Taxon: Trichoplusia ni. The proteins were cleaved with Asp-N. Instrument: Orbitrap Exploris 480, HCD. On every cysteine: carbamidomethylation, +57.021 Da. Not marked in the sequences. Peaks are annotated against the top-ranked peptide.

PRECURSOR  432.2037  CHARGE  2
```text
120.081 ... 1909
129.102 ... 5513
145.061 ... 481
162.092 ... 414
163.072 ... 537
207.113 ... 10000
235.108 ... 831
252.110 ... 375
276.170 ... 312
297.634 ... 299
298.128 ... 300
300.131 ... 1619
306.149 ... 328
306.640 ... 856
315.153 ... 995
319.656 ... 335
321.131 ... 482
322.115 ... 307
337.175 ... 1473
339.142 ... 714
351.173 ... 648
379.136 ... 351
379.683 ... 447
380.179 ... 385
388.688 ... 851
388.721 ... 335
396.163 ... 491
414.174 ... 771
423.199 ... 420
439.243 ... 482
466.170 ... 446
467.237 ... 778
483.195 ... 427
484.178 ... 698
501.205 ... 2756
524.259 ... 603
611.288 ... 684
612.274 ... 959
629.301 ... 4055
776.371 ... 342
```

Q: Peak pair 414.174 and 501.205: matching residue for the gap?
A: The residue matching the gap of 87.031 is serine (S), residue mass 87.032.

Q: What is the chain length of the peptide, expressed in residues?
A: 8 amino acid residues.

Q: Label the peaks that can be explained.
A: 163.072 [y2 +GS]; 300.131 [y3 +H]; 414.174 [y4 +N]; 501.205 [y5 +S]; 629.301 [y6 +K]; 315.153 [y6²⁺]; 776.371 [y7 +F]; 388.688 [y7²⁺]; 235.108 [b2 +SF]; 351.173 [b6²⁺]; 379.683 [b7²⁺ +G]; 145.061 [y2-H2O]; 396.163 [y4-H2O]; 483.195 [y5-H2O]; 484.178 [y5-NH3]; 611.288 [y6-H2O]; 612.274 [y6-NH3]; 306.149 [y6-H2O²⁺]; 306.640 [y6-NH3²⁺]; 380.179 [y7-NH3²⁺]; 207.113 [a2]; 423.199 [precursor-H2O²⁺]; 252.110 [int(NH)]; 276.170 [int(FK)]; 321.131 [int(SNH-H2O)]; 339.142 [int(SNH)]; 467.237 [int(KSNH)]; 120.081 [F immonium]

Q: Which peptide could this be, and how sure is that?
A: SFKSNHGS (high, 99%)

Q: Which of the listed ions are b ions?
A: b2, b6 and b7.